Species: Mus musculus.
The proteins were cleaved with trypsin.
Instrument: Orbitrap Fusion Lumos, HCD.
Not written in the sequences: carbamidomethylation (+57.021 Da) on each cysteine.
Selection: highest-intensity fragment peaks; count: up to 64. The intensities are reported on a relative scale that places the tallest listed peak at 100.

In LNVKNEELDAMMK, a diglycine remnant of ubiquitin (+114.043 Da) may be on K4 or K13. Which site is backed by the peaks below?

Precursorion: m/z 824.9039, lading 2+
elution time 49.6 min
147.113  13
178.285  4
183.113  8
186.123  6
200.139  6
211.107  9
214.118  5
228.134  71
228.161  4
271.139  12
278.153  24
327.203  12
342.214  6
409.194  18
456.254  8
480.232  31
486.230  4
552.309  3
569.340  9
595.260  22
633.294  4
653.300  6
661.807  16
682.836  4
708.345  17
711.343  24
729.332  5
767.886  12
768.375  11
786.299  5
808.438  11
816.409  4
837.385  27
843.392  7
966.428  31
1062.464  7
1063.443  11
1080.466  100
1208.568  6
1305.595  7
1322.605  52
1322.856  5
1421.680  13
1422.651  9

The residue carrying it is K4: LNVK(gg)NEELDAMMK. What is seen for y4 at 480.232, y7 at 837.385 and y8 at 966.428 fits K4 and does not fit K13.

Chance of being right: 0.99
Peak annotations:
y9 1080.466
b2 228.134
y10 1322.605
y8 966.428
y4 480.232
y7 837.385
y2 278.153
y11^2 711.343
y5 595.260
y3 409.194
y6 708.345
y10^2 661.807
y11 1421.680
y1 147.113
b3 327.203
y9-NH3 1063.443
b2-NH3 211.107
b4 569.340
internal NVK(gg) 456.254
y10-NH3 1305.595
y9-H2O 1062.464
internal NV-CO 186.123
a2 200.139
internal VK(gg) 342.214
y10-NH3^2 653.300
internal NV 214.118
internal K(gg)NE 486.230
b4-NH3 552.309